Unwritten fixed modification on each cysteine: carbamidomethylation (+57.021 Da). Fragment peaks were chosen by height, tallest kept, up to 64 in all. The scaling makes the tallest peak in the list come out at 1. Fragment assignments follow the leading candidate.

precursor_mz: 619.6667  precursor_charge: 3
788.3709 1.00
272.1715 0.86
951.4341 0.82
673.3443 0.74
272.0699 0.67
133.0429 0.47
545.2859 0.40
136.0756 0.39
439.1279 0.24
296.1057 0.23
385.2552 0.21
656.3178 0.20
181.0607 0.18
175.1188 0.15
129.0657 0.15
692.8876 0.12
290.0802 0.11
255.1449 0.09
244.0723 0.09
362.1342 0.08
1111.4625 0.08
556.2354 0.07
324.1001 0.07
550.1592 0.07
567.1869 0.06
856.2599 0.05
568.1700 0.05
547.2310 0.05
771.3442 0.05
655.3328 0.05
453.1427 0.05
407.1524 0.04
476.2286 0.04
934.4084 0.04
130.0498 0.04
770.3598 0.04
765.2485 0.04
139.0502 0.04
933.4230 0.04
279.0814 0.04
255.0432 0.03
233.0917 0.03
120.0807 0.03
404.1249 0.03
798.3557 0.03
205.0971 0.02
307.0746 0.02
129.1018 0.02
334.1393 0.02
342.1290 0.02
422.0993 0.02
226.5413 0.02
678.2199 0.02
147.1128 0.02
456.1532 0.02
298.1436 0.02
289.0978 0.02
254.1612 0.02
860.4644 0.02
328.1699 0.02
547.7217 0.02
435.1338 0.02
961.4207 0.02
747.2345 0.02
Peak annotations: y1 +K = 147.1128, y7 = 860.4644, y12^2+ = 692.8876, b7 = 770.3598, y1-H2O = 129.1018, b3-H2O = 342.1290
Matches:
1. ETEIPAEVKDKVEEIK: probable
Theoretical neutral mass: 1855.9779 Da
Precursor mass error: +0.2 ppm
Intensity explained: 3%
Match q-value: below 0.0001
Measured neutral mass: 1855.978 Da
Residues whose order the peaks leave open: E1-I4, P5-E7, V8-K9, D10-I15

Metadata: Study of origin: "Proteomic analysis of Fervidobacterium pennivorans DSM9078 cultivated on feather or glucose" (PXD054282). Origin (species): Fervidobacterium pennivorans DSM 9078. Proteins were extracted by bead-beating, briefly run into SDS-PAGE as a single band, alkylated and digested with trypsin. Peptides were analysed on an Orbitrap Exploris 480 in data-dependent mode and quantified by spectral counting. Sample details: strain: DSM 9078; genome: CP003260. The proteins had been digested by trypsin. The data come from Orbitrap Exploris 480.